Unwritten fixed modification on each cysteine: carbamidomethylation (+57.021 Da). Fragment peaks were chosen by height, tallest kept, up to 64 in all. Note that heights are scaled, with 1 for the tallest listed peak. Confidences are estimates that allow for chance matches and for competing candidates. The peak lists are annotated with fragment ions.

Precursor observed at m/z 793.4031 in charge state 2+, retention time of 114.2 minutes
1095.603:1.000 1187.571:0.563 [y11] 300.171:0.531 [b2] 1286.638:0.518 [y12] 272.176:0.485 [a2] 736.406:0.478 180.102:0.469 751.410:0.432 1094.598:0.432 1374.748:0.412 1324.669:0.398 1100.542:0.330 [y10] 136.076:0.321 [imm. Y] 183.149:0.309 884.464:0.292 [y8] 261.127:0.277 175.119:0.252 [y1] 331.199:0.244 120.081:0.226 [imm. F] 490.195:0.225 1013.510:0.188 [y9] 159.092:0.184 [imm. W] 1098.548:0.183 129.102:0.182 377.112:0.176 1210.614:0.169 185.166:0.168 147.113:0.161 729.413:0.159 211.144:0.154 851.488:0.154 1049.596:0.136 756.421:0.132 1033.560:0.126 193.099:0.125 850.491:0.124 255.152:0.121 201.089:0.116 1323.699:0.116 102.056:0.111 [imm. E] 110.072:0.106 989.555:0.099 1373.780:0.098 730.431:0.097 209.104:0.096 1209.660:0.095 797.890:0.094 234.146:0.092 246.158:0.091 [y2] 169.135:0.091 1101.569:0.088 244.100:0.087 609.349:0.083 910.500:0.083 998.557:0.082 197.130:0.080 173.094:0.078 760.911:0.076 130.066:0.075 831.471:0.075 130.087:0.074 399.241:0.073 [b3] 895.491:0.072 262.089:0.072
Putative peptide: WLVSSEGAFSYLAR [0.99]
Theoretical neutral mass: 1584.7936 Da; Explained intensity: 31%; Cleavages seen: 7 of 13; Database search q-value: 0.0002

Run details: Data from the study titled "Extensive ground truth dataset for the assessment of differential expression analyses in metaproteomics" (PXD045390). Proteins were cut into peptides with trypsin. How were the spectra acquired? On Orbitrap Exploris 480, using HCD.